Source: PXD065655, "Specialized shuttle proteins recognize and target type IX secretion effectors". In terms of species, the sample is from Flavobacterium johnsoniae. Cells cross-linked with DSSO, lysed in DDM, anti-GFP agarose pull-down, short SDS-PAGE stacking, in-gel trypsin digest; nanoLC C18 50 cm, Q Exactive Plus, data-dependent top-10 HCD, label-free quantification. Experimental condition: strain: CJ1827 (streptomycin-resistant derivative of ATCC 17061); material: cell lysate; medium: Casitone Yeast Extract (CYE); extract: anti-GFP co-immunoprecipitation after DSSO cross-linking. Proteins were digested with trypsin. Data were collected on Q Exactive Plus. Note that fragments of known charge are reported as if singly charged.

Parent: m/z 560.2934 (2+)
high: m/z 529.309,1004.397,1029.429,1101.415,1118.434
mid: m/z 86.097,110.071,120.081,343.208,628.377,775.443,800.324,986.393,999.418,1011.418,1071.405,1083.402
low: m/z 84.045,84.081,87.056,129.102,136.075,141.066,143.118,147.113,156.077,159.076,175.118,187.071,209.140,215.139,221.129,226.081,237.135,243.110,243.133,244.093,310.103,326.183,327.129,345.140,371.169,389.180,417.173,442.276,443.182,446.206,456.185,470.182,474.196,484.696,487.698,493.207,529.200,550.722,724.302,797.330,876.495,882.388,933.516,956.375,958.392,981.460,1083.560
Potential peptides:
1. E(+57.02)GTFVSVPAR, probability 0.60
2. (+57.02)-EGTFVSVPAR, probability 0.30
The doubt is over which residue is modified.
Source protein: Small ribosomal subunit protein uS4 (rpsD, A5FN16) | Protein positions: 174-183 | Protein's organism: Flavobacterium johnsoniae | Neutral mass: 1118.572 Da
Fragment ions for the first candidate:
y1	175.118
y3	343.208
y4	442.276
y5	529.309
y6	628.377
y7	775.443
y8	876.495
y9	933.516
b2	244.093
b3	345.140
y3-NH3	326.183
b2-H2O	226.081
b3-H2O	327.129
b4-H2O	474.196
a1	159.076
Imm-F	120.081